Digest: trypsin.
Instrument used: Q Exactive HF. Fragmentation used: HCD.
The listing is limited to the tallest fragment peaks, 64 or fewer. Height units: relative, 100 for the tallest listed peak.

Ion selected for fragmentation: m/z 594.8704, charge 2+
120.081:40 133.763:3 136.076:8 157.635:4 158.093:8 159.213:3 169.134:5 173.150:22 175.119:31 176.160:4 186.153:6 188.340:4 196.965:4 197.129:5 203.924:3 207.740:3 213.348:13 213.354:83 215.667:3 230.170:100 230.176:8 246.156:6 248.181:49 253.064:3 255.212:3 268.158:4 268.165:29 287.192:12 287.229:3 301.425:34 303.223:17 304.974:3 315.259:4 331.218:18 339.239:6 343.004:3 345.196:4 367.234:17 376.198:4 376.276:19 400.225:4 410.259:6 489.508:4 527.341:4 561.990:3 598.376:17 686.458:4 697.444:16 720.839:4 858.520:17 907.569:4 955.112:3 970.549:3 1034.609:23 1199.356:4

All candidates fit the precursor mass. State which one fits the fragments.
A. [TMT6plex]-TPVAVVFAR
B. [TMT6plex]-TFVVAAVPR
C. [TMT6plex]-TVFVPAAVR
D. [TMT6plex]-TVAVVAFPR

Option A: [TMT6plex]-TPVAVVFAR.

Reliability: 0.99
Labelled peaks: y1 (175.119); y2 (246.156); y8 (858.520); b1 (331.218); b3 (527.341); b4 (598.376); b5 (697.444); y1-NH3 (158.093); y3-NH3 (376.198); b2-H2O (410.259); a1 (303.223); internal PVA (268.165); internal PVAV (367.234); imm. F (120.081); tag ion (230.170)